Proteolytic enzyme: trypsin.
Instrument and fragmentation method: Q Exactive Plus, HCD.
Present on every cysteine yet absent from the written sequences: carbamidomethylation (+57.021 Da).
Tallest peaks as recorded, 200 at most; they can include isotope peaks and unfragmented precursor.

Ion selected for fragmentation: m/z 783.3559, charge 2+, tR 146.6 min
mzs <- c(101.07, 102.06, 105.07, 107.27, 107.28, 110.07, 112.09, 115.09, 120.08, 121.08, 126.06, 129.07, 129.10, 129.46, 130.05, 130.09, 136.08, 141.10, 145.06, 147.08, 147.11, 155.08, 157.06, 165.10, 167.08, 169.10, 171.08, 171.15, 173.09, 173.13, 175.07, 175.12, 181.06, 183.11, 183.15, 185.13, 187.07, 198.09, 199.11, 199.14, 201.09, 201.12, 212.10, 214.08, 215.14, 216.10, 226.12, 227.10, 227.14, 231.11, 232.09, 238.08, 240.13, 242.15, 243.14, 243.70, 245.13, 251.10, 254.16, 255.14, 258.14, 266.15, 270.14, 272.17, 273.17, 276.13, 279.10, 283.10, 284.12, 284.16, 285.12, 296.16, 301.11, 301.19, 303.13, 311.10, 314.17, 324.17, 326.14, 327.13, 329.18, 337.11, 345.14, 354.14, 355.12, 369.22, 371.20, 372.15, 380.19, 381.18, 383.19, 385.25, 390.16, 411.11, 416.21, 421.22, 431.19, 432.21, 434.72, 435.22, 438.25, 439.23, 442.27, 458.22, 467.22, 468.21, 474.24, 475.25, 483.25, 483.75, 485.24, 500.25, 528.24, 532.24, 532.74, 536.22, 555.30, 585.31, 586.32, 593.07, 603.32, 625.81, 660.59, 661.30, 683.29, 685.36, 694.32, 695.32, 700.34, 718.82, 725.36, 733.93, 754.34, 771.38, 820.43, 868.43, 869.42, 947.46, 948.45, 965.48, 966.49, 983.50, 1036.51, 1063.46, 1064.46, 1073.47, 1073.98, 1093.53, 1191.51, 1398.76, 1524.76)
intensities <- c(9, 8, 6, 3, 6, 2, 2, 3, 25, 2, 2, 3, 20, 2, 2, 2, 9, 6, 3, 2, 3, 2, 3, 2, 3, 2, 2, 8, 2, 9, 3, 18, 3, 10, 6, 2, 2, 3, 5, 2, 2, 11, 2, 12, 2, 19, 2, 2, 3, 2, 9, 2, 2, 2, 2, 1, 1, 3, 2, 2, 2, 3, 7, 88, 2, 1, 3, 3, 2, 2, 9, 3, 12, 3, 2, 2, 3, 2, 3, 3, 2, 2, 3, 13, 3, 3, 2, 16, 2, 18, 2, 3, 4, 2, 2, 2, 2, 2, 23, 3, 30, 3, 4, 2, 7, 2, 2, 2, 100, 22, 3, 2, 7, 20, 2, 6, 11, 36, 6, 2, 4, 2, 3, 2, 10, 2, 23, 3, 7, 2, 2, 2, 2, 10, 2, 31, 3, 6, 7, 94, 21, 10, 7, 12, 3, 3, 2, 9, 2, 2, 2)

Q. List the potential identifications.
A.
- LSSSGAPPADFPS[+79.9663]PR [confident, 99%]

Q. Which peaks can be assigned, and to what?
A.
483.25,y9-H3PO4++
965.48,y9-H3PO4
272.17,y2
585.31,y5-H3PO4
868.43,y8-H3PO4
438.25,y4-H3PO4
120.08,imm. F
434.72,y8-H3PO4++
966.49,y9-H3PO4 iso1
532.24,y9++
216.10,int. SGA
175.12,y1
381.18,int. PPAD
214.08,int. SSG-H2O
1063.46,y9
201.12,b2
683.29,y5
183.11,b2-H2O
771.38,y7-H3PO4
232.09,int. SSG
101.07,int. GA-CO
173.13,a2
270.14,b3-H2O
1036.51,y10-H3PO4
700.34,y6-H3PO4
528.24,int. PPADF
536.22,y4
141.10,int. AP-CO
586.32,y5-H3PO4 iso1
485.24,b6-H2O
1064.46,y9 iso1
157.06,int. SS-H2O
175.07,int. SS
266.15,int. APP
145.06,int. SG
198.09,int. SGA-H2O
129.07,int. GA
435.22,y8-H3PO4++ iso1
284.12,int. PAD
431.19,int. PADF
303.13,int. SSGA
532.74,y9++ iso1
169.10,int. AP
1191.51,y11
254.16,y2-H2O
273.17,y2 iso1
121.08,imm. F iso1
112.09,imm. R-NH3
432.21,b5
147.08,int. SS-CO
187.07,int. AD
255.14,y2-NH3
226.12,int. GAP
245.13,int. FP

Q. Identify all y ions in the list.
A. y1, y2, y4, y5, y9 and y11.

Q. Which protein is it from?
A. DNA helicase B (HELB, Q8NG08), residues 955 to 969.

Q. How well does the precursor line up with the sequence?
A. The m/z calculates to 783.3534, so the error is +3.2 ppm.

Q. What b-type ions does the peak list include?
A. b2 and b5.